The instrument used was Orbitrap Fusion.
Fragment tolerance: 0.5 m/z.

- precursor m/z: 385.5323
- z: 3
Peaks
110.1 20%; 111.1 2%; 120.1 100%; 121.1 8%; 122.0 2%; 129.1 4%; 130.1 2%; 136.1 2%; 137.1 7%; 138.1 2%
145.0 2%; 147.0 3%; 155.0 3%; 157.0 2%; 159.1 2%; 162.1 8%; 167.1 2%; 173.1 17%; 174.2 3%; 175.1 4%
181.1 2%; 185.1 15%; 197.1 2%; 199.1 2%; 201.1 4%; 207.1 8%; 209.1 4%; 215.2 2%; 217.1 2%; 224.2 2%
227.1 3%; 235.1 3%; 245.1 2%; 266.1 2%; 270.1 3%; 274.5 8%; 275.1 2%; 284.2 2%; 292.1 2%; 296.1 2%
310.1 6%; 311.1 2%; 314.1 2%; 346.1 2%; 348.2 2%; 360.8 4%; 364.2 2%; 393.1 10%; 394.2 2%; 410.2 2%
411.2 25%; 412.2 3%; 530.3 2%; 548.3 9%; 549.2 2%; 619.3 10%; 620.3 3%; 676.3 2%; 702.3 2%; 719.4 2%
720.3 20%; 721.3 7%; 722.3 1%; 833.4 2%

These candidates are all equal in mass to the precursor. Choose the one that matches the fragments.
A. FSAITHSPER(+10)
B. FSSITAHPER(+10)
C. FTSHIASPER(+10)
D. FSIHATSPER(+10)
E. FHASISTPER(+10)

Answer: B
Counting the matched b and y ions gives 4 for A, 11 for B, 4 for C, 5 for D and 3 for E.

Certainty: very strong
Matched peaks: 110.1 immonium H | 120.1 immonium F | 167.1 y1-H2O | 185.1 y1 | 207.1 a2 | 217.1 b2-H2O | 235.1 b2 | 274.5 y4++ | 310.1 y5++ | 360.8 y6++ | 393.1 y3-H2O | 394.2 y3-H2O isotope | 411.2 y3 | 530.3 y4-H2O | 548.3 y4 | 549.2 y4 isotope | 619.3 y5 | 620.3 y5 isotope | 702.3 y6-H2O | 720.3 y6 | 721.3 y6 isotope | 833.4 y7